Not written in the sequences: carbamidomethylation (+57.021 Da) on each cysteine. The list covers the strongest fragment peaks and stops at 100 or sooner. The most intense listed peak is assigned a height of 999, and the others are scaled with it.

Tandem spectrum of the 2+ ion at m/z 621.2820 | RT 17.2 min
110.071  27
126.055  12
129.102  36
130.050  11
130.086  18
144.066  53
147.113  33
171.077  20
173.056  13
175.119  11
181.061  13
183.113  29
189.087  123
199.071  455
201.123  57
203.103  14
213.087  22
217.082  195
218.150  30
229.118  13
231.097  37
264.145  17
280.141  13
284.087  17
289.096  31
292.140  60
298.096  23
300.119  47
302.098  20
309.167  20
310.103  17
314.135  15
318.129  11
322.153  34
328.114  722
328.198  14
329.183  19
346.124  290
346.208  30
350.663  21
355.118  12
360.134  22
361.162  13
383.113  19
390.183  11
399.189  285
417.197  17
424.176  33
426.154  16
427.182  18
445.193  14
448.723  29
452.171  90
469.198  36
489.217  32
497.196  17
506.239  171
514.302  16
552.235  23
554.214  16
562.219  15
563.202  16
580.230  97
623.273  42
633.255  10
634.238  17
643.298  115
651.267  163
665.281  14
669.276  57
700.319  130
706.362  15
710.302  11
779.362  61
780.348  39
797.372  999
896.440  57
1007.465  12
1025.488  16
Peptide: DTEVPGHCQAK
Chance of being right: 99%
Other possibilities: none
Modifications: only the fixed ones | Bonds covered: 9 of 10 | Species: Homo sapiens | Precursor neutral mass: 1240.549 Da | Order taken from the database: D1-T2
Identified fragments:
y1+	147.113
y2+	218.150
y3+	346.208
y4+	506.239
y5+	643.298
y5++	322.153
y6+	700.319
y6++	350.663
y7+	797.372
y7++	399.189
y8+	896.440
y8++	448.723
y9+	1025.488
b2+	217.082
b3+	346.124
b4+	445.193
y1-H2O+	129.102
y1-NH3+	130.086
y2-NH3+	201.123
y3-H2O+	328.198
y3-NH3+	329.183
y4-NH3+	489.217
y7-NH3+	780.348
y9-H2O+	1007.465
b2-H2O+	199.071
b3-H2O+	328.114
b4-H2O+	427.182
a2+	189.087
a3+	318.129
a4+	417.197
TE-CO internal	203.103
TE-H2O internal	213.087
EV internal	229.118
TE internal	231.097
CQ internal	289.096
PGH internal	292.140
HC internal	298.096
GHC internal	355.118
CQA internal	360.134
HCQ internal	426.154
PGHC internal	452.171
HCQA internal	497.196
PGHCQ internal	580.230
PGHCQA internal	651.267
imm. H	110.071

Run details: The sample was taken from Homo sapiens. Sample conditions: clinical group: histologically normal; time: adult; material: retina; extract: basic reversed-phase peptide fractionation; method: basic reversed-phase fractionation, LTQ Orbitrap Elite; fraction: 10. Protease for the digest: trypsin. Fragmentation by HCD.